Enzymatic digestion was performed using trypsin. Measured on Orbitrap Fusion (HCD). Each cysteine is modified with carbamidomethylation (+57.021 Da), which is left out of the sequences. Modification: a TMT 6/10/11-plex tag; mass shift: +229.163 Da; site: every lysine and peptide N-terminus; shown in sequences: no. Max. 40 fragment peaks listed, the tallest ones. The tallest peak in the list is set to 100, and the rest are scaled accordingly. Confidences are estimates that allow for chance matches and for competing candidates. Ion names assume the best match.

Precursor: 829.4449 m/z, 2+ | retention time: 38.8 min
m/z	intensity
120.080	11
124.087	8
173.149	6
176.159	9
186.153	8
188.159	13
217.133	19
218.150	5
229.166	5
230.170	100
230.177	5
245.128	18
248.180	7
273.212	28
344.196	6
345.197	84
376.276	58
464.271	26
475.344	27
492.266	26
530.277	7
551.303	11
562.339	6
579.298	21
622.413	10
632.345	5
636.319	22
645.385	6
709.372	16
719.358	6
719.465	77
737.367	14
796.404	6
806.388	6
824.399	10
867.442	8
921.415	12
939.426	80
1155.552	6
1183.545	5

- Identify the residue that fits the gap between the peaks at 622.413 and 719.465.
  The gap amounts to 97.052; the matching residue is proline (P) at residue mass 97.053.

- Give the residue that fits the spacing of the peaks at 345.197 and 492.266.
  The step is 147.069; phenylalanine (F) has residue mass 147.068 and matches it.

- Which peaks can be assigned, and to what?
  - 376.276: y1
- 475.344: y2
- 622.413: y3
- 719.465: y4
- 345.197: b1
- 492.266: b2
- 579.298: b3
- 636.319: b4
- 737.367: b5
- 824.399: b6
- 939.426: b7
- 1183.545: b9
- 719.358: b5-H2O
- 806.388: b6-H2O
- 921.415: b7-H2O
- 464.271: a2
- 551.303: a3
- 709.372: a5
- 796.404: a6
- 1155.552: a9
- 217.133: internal PF-CO
- 245.128: internal PF
- 344.196: internal PFV
- 120.080: F immonium
- 230.170: whole tag

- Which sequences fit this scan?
  DFSGTSDPFVK 0.99

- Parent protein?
  Synaptotagmin-7 (Syt7, Q62747), residues 166 to 176.

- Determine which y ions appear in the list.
  y1, y2, y3 and y4.

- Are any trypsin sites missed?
  None present.

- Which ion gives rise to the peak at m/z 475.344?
  The ion y2 gives the peak at m/z 475.344; it corresponds to the last 2 residues (VK), charge 1+.